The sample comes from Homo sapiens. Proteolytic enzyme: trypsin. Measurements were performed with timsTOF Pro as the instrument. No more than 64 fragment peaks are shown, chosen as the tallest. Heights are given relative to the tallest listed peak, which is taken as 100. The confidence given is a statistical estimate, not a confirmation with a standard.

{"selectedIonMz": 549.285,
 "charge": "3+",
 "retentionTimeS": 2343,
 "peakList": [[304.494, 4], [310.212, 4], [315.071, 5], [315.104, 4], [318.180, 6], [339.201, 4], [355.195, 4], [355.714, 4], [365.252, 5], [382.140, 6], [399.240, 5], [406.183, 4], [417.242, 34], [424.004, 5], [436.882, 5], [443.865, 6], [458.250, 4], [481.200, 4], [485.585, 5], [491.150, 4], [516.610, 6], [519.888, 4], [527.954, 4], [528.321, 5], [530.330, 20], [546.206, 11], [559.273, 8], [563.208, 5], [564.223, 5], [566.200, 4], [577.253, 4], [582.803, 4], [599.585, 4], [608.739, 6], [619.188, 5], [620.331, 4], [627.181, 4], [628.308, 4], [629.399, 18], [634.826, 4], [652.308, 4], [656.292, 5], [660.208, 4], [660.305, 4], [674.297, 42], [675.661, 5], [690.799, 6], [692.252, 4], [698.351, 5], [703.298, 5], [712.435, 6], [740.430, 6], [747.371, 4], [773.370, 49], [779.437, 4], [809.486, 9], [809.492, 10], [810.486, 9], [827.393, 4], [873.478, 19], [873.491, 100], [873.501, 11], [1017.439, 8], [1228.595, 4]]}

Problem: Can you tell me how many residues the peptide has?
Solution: 15 residues in total.

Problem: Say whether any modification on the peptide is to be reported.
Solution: Yes. Modification entry: oxidation on M9.

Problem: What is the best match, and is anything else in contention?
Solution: VKDSEDVPM[Oxidation]VLVGNK [0.99]

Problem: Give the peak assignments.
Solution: 318.180 -> y3 | 417.242 -> y4 | 527.954 -> prec-CH4SO+++ | 530.330 -> y5 | 559.273 -> b5 | 629.399 -> y6 | 656.292 -> b6-H2O | 674.297 -> b6 | 712.435 -> y7-CH4SO | 773.370 -> b7 | 809.486 -> y8-CH4SO | 810.486 -> y8-CH4SO isotope | 873.491 -> y8 | 1017.439 -> b9

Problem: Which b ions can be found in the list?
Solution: b5, b6, b7 and b9.

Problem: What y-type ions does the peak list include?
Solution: y3, y4, y5, y6 and y8.